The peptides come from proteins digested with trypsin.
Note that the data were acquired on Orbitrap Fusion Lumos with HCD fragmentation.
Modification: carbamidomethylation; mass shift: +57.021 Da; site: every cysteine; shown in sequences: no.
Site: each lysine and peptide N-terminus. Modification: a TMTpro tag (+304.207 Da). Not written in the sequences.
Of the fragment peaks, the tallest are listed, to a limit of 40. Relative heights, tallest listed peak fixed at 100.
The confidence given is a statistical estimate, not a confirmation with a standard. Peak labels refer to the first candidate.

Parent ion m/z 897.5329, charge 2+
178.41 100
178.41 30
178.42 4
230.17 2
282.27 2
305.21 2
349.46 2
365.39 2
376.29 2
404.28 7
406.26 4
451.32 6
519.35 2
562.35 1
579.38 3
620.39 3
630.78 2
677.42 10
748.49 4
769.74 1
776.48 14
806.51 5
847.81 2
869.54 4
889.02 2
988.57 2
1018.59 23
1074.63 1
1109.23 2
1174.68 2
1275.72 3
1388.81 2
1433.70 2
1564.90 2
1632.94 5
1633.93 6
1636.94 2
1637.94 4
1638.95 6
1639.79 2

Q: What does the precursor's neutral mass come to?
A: In daltons, 1793.051, from (m/z − 1.00728) × 2.

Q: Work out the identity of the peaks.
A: {"305.21": "intact tag", "406.26": "b1", "451.32": "y1", "519.35": "b2", "562.35": "y2-NH3", "579.38": "y2", "620.39": "b3", "677.42": "b4", "748.49": "a5", "776.48": "b5", "806.51": "y4", "889.02": "parent-NH3++", "988.57": "b7", "1018.59": "y6", "1174.68": "y8", "1275.72": "y9", "1388.81": "y10"}

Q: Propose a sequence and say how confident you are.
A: TITGVPDNIQK
Assignment confidence: near certain

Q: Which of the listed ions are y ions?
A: y1, y2, y4, y6, y8, y9 and y10.

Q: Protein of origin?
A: Isoform 2 of NHS-like protein 1 (NHSL1, Q5SYE7-2), residues 209 to 219.

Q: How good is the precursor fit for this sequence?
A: m/z (calc) = 897.5345; error = -1.8 ppm.

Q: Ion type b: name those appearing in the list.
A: b1, b2, b3, b4, b5 and b7.